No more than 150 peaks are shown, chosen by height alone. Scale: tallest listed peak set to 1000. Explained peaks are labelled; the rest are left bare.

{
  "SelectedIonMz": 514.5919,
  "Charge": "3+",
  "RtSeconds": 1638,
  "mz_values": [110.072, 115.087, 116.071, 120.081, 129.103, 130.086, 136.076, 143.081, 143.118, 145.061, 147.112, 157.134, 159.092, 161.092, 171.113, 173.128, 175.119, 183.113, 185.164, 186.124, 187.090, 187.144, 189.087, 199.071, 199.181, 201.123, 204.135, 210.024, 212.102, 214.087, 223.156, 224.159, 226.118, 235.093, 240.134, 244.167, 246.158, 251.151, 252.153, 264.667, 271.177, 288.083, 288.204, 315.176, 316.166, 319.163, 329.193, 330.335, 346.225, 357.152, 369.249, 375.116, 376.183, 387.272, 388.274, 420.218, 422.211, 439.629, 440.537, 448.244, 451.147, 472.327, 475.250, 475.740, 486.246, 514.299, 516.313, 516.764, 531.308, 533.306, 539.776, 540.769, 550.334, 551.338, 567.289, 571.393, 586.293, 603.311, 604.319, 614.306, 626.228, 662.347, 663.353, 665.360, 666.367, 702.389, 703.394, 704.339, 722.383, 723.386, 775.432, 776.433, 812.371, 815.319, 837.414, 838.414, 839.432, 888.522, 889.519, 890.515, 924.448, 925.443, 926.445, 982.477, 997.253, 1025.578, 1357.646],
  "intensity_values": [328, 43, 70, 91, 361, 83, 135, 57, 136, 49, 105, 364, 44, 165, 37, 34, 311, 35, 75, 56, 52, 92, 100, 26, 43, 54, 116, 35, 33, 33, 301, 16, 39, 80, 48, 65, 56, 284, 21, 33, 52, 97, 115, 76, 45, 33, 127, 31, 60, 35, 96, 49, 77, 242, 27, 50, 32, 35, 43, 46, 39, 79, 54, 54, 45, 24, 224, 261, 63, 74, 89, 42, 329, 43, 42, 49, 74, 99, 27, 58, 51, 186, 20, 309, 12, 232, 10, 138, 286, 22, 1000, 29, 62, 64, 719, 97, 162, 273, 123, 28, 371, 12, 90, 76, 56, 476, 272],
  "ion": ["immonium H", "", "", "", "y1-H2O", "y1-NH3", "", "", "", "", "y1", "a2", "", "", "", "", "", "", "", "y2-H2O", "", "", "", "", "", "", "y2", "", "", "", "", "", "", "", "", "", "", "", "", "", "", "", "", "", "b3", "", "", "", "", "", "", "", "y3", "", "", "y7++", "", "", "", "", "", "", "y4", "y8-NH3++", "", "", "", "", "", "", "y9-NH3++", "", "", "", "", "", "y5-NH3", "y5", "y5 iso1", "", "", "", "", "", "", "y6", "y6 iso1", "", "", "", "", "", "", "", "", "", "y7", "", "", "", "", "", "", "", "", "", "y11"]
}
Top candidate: AIMMQQHVQVD[Carbamidomethyl]GK, 75% / none of these, 25%

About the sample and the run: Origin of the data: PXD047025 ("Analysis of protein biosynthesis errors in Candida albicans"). The sample was prepared from Candida albicans. Conditions of this sample: strain: T0; genotype: wild type; material: cells; medium: YPD; time: exponential phase (OD 1.0-1.5). Enzyme: trypsin. Measurements were performed with Q Exactive as the instrument.